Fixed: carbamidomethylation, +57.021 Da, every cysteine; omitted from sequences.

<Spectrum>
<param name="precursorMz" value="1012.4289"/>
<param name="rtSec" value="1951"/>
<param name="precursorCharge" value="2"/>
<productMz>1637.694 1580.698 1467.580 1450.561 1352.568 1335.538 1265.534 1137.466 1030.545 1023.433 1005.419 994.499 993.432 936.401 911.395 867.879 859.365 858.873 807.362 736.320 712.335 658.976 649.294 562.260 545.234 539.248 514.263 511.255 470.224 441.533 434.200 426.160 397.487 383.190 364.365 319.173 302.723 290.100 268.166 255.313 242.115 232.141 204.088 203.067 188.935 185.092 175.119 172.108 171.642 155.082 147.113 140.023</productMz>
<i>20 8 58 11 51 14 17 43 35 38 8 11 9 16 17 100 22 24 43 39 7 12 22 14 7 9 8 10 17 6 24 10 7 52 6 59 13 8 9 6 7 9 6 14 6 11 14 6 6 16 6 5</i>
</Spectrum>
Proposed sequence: SDSPGLDSQNSEASSQDSGR
Conf.: high
Formula: C76H122N26O39; Precursor mass error: +3.5 ppm; Bonds covered: 18 of 19; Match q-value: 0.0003; Protein's organism: Caenorhabditis elegans
Annotated peaks:
867.88: y17(2+)
319.17: y3
1467.58: y14
383.19: int(PGLD)
1352.57: y13
1137.47: y11
807.36: y8
736.32: y7
1023.43: y10
858.87: y17-H2O(2+)
434.20: y4
649.29: y6
859.37: y17-NH3(2+)
1637.69: y16
911.40: y18(2+)
1265.53: y12
470.22: int(PGLDS)
155.08: int(PG)
936.40: y9
203.07: b2
562.26: y5
1335.54: y13-NH3
175.12: y1
185.09: int(SP)
1450.56: y14-NH3
426.16: b5-H2O
539.25: b6-H2O
268.17: int(PGL)
232.14: y2
1580.70: y15
1005.42: y10-H2O
290.10: b3
242.12: int(SPG)
545.23: y5-NH3

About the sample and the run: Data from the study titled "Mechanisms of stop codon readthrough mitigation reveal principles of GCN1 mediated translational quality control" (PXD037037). The study covers Caenorhabditis elegans and Homo sapiens. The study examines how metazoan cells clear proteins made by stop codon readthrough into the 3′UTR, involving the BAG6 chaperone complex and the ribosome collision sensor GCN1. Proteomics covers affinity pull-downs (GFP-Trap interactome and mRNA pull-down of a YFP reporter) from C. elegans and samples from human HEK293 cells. Proteins were proteolysed with trypsin. Fragmentation by HCD; spectra measured on Q Exactive HF.